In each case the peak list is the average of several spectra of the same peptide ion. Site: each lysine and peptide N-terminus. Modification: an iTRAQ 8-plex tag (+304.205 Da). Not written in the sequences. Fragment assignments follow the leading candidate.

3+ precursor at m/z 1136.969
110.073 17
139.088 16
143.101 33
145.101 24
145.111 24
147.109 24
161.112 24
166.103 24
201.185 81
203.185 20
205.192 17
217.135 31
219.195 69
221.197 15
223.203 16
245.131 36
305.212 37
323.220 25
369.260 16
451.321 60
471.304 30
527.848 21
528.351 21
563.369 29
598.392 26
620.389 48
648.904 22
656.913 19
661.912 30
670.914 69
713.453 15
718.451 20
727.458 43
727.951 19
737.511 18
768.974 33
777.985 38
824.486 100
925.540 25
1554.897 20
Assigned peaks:
y1 451.321
y2 598.392
y4 824.486
y5 925.540
b1 737.511
b1^2 369.260
b3^2 471.304
b4^2 527.848
b5^2 563.369
b6^2 620.389
b7^2 670.914
b8^2 727.458
b9^2 777.985
b7-H2O^2 661.912
b8-H2O^2 718.451
b9-H2O^2 768.974
internal PF-CO 217.135
internal PF 245.131
whole tag 305.212
b4^2+i 528.351
b8^2+i 727.951
Best candidate: KGFIANTLTPFVGDANTQTPEFK (confident, 99%)
Mods: only the fixed ones; Elemental formula: C135[13C]21H246N37[15N]3O44; Calculated monoisotopic mass: 3407.8857 Da; Share of listed intensity explained: 60%; Source protein: Formate dehydrogenase-O major subunit (fdoG, P32176); Taxon: Escherichia coli

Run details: Material from Escherichia coli was analysed. Fragmentation = HCD.